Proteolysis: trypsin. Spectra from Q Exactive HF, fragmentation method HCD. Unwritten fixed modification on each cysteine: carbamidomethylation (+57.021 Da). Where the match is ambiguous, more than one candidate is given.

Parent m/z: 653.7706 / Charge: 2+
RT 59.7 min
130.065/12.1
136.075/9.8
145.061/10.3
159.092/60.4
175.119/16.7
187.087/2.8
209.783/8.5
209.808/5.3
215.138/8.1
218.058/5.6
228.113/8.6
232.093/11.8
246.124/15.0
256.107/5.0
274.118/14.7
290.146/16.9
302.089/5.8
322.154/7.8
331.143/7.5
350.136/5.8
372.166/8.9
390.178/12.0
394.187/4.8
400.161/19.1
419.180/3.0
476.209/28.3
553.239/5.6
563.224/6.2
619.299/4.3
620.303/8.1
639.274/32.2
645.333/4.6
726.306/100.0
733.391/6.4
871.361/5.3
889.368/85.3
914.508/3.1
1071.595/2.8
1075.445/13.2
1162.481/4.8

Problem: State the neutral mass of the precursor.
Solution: In daltons, 1305.527, from (m/z − 1.00728) × 2.

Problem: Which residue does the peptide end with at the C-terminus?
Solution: Residue: arginine (R).

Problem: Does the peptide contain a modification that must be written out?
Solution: Modifications to report: none.

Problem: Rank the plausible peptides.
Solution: SGSWYSYGEDR
Match confidence: 0.98
Competing matches: n/a

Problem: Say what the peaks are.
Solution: 136.08 = immonium Y, 145.06 = b2, 159.09 = immonium W, 175.12 = y1, 232.09 = b3, 246.12 = int(SW-CO), 256.11 = int(SW-H2O), 274.12 = int(SW), 290.15 = y2, 331.14 = int(GSW), 350.14 = int(YGE), 400.16 = b4-H2O, 476.21 = y4, 563.22 = b5-H2O, 639.27 = y5, 726.31 = y6, 871.36 = y7-H2O, 889.37 = y7, 1075.45 = y8, 1162.48 = y9